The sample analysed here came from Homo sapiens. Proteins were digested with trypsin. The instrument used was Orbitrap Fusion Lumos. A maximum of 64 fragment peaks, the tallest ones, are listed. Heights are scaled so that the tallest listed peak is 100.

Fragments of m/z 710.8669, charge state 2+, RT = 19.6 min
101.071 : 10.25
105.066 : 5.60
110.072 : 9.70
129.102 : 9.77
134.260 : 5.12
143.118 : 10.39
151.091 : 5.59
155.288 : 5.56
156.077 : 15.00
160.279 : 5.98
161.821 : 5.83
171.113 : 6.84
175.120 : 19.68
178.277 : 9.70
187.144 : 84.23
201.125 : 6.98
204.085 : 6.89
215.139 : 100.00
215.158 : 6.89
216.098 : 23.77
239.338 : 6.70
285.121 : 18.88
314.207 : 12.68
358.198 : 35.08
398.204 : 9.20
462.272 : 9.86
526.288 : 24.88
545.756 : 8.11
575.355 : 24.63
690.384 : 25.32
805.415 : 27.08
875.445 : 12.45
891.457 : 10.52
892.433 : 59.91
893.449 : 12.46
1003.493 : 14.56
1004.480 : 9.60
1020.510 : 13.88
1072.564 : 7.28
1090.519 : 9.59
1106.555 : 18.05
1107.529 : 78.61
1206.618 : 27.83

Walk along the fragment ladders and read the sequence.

Converting the precursor at m/z 710.8669 (2+) to neutral mass gives 1419.719 Da.

y ladder as read from the C-terminus, with water plus a proton (19.018) as the base:
y1 175.120: +156.102 = R
y ion 462.272: +287.152 = tentatively M + R, order unknown
y ion 575.355: +113.083 = L/I
y ion 690.384: +115.029 = D
y ion 805.415: +115.031 = perhaps D
y ion 892.433: +87.018 = S
y ion 1020.510: +128.077 = Q
y ion 1107.529: +87.019 = S
Final y -> MH+: 313.20 = an unassigned stretch

b series, read from the N-terminus, beginning at a proton (1.007):
b2 215.139: +214.132 = tentatively L/I + T, order unknown
b3 314.207: +99.068 = V

These singly charged ions give only part of the sequence: [214.132]VSQS[115.031]DL[287.152]R. I and L are not distinguished.

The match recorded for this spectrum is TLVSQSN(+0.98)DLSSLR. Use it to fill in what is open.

The gap of 214.132 is TL, calculated 214.132.
The gap of 115.031 is N(+0.98), calculated 115.027.
The gap of 287.152 is SSL, calculated 287.148.
Its calculated mass is 1419.721 Da, and the precursor gives 1419.719.

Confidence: near certain
Peak assignments: y1 at 175.120, y4 at 462.272, y5 at 575.355, y6 at 690.384, y7 at 805.415, y8 at 892.433, y9 at 1020.510, y10 at 1107.529, y11 at 1206.618, b2 at 215.139, b3 at 314.207, y9-17 at 1003.493, y10-17 at 1090.519, y10-17^2+ at 545.756, a2 at 187.144, internal-LS at 201.125, internal-SQ at 216.098, immonium Q at 101.071